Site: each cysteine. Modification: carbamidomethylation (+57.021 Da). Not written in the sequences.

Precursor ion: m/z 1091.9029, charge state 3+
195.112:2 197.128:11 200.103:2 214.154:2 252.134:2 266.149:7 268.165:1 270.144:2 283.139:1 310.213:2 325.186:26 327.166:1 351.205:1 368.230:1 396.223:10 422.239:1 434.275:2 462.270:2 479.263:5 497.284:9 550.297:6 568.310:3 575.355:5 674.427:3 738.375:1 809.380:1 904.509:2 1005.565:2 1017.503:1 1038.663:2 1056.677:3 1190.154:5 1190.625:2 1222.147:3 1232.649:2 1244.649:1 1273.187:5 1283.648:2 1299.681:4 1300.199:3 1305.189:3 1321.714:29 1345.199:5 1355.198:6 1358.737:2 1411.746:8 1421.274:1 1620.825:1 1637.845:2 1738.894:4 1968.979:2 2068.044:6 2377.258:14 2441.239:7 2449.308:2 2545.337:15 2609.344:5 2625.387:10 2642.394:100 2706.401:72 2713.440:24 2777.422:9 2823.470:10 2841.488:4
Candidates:
1. TAPVQAPPAPVIVTETPEPAM[Oxidation]TSGVYRPPGAR (0.60)
2. another sequence or form (0.40)
Measured neutral mass: 3272.687 Da
What each peak is:
* 497.284 = y5
* 738.375 = y14^2+
* 2441.239 = y23
* 2609.344 = y25 +PA
* 2706.401 = y26 +P
* 270.144 = b3 +TAP
* 568.310 = b6 +VQA
* 2777.422 = b27
* 1411.746 = y14-64
* 1637.845 = y16-64
* 1738.894 = y17-64
* 1968.979 = y19-64
* 2068.044 = y20-64
* 2377.258 = y23-64
* 2545.337 = y25-64
* 2642.394 = y26-64
* 1345.199 = y26-17^2+
* 2713.440 = y27-64
* 2841.488 = y28-64
* 252.134 = b3-18
* 351.205 = b4-18
* 479.263 = b5-18
* 550.297 = b6-18
* 266.149 = int APP
* 268.165 = int APV
* 310.213 = int PVI
* 325.186 = int PVQ
* 396.223 = int APVQ
* 462.270 = int PPAPV
* 575.355 = int PPAPVI

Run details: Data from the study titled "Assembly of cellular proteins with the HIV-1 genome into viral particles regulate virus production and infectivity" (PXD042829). Origin (species): Homo sapiens. Sample details: strain: SupT1; material: Flag immunoprecipitate from cell lysate. Digestion protease: trypsin. Run on Q Exactive. Note that fragments of known charge are reported as if singly charged.